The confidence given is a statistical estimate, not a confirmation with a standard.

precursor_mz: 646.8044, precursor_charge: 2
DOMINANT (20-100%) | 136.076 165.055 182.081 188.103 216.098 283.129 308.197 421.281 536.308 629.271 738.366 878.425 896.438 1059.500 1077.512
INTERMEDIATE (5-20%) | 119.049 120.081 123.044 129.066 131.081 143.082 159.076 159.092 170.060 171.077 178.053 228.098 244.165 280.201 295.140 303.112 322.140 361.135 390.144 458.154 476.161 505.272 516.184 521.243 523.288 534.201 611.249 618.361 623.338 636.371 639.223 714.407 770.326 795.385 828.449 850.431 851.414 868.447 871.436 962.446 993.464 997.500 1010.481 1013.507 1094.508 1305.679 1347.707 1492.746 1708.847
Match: NTPPILDSDGTY - 85%; alternatively something else - 15%
Modified residues: none; Elemental formula: C56H85N13O22; Intensity explained: 58%; Cleavages seen: 5 of 11; Neutral mass: 1291.594 Da; Termini: one end was not made by the enzyme; Residues the ladder does not order: N1-T2, P3-I5, D7-G10
Peak assignments: [(131.081, "GT-28 internal"), (136.076, "imm. Y"), (159.076, "GT internal"), (182.081, "y1"), (188.103, "a2"), (216.098, "b2"), (283.129, "y2"), (295.140, "b3-18"), (308.197, "PPI internal"), (322.140, "y3-18"), (361.135, "SDGT internal"), (421.281, "PPIL internal"), (505.272, "b5-18"), (523.288, "b5"), (536.308, "PPILD internal"), (618.361, "b6-18"), (623.338, "PPILDS internal"), (636.371, "b6"), (639.223, "y6-18"), (770.326, "y7"), (962.446, "y9-18"), (1010.481, "b10"), (1059.500, "y10-18"), (1077.512, "y10"), (1094.508, "b11-17")]

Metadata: Sample: Homo sapiens. Sample conditions: strain: HEK293T; material: cell lysate immunoprecipitate; genotype: overexpression of tagged ZMYND8, ubiquitin and SPOP. The enzyme used for digestion was trypsin. Instrument = LTQ Orbitrap Elite. Fragment peaks have been charge-reduced to 1+ wherever their charge could be determined.